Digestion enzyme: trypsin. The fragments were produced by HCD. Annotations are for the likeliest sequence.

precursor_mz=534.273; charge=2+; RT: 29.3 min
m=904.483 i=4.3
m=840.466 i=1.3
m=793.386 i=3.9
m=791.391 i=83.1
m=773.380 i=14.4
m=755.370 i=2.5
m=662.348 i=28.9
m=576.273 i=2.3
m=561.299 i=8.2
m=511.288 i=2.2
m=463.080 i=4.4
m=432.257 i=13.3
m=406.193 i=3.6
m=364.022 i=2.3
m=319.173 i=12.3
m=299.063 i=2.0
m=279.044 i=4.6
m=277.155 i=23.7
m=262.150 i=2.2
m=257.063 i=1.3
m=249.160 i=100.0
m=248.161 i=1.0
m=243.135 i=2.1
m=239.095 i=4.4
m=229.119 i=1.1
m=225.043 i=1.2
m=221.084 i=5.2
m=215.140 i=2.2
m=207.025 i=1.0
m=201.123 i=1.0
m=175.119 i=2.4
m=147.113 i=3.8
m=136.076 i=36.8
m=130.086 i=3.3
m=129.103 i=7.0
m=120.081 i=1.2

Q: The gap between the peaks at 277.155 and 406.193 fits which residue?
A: For a gap of 129.038, the match is glutamine (Q) with deamidation, with residue mass 129.043.

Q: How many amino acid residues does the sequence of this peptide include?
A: It contains 9 residues.

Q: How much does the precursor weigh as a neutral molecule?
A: Neutral mass: 1066.531 Da; formula: (m/z − 1.00728) × 2.

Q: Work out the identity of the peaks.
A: 175.119 y1; 262.150 y2; 319.173 y3; 432.257 y4; 561.299 y5; 662.348 y6; 791.391 y7; 904.483 y8; 277.155 b2; 406.193 b3; 773.380 y7-H2O; 249.160 a2; 215.140 internal IQ(+0.98)-CO; 243.135 internal IQ(+0.98); 136.076 immonium Y

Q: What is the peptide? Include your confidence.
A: YIQ(+0.98)TELGSR, almost certain, 99%

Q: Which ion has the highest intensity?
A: The peak at m/z 249.160 comes from a2, that is, the first 2 residues (YI), charge 1+, minus CO.

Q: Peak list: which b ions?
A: b2 and b3.

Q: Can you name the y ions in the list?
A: y1, y2, y3, y4, y5, y6, y7 and y8.

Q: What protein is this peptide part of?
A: Chondroitin sulfate glucuronyltransferase (CHPF2, Q9P2E5), residues 91 to 99.